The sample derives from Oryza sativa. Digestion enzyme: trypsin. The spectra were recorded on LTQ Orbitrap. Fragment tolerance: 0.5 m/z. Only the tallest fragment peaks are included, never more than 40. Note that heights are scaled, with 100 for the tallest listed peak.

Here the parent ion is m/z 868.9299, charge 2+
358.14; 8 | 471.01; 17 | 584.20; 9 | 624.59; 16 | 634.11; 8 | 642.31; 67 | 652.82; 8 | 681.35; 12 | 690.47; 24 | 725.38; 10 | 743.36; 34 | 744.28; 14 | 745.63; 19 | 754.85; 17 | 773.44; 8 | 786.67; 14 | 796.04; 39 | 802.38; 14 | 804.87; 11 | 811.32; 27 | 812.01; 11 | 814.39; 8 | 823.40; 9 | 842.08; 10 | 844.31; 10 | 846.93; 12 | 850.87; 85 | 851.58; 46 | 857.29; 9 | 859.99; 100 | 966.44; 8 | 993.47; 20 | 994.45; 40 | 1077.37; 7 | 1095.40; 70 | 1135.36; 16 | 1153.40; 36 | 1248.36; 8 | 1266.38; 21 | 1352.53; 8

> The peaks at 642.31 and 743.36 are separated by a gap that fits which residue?
The match is threonine (T): gap 101.05, residue mass 101.05.

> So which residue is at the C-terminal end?
Lysine, written K.

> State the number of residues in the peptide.
Peptide length = 14 residues.

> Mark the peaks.
y5 642.31
y6 743.36
y8 993.47
y9 1153.40
y10 1266.38
y10^2+ 634.11
y11^2+ 690.47
y12^2+ 754.85
y13^2+ 811.32
b3 358.14
b4 471.01
b5 584.20
b7 857.29
b8 994.45
b9 1095.40
b11 1352.53
b13^2+ 796.04
y6-H2O 725.38
y9-H2O 1135.36
y10-H2O 1248.36
y11-H2O^2+ 681.35
y13-H2O^2+ 802.38
b9-H2O 1077.37
a8 966.44
prec-H2O^2+ 859.99

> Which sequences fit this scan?
DIEILC[+57.0215]LHTPC[+57.0215]HTK
How sure: 0.99
Also possible: none found

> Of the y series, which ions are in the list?
y5, y6, y8, y9, y10, y11, y12 and y13.